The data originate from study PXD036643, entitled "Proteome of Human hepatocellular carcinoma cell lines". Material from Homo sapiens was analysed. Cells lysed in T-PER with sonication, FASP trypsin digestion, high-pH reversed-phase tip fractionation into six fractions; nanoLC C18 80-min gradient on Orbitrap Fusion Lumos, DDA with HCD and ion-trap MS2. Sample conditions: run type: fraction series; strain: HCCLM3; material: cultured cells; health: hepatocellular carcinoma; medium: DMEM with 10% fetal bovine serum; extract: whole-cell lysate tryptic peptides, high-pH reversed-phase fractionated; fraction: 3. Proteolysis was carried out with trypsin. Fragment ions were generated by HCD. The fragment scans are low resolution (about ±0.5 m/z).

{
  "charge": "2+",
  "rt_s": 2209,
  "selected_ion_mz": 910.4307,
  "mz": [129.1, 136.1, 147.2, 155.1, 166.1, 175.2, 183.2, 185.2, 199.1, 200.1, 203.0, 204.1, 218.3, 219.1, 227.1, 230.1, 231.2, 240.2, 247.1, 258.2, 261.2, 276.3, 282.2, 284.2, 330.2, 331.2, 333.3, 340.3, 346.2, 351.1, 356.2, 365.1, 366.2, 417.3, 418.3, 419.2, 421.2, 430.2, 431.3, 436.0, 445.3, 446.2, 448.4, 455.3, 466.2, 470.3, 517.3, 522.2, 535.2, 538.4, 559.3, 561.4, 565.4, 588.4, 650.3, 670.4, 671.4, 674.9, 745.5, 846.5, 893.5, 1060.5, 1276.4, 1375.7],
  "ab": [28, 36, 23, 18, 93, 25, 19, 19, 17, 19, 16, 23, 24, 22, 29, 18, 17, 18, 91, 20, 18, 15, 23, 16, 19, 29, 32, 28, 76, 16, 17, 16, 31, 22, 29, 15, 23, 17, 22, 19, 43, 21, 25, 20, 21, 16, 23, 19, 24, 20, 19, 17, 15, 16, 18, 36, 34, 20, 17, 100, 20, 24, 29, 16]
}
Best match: VM[+15.9949]VVVTDGESHDGSMLK
Confidence: 0.99
Mods: oxidation on M2
Molecular formula: C75H126N20O28S2
Calculated mass: 1818.8492 Da
Error: -1.3 ppm
Explained intensity: 25%
Cleavages seen: 9 of 16
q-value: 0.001
From protein: Integrin alpha-2 (ITGA2, P17301)
Residues: 277-293
Species: Homo sapiens
Neutral mass: 1818.847 Da
Annotated peaks:
129.1 y1-H2O
147.2 y1
247.1 b2
346.2 b3
417.3 a4
445.3 b4
535.2 y5
588.4 y11 2+
650.3 y6
1060.5 y10
1276.4 y12
1375.7 y13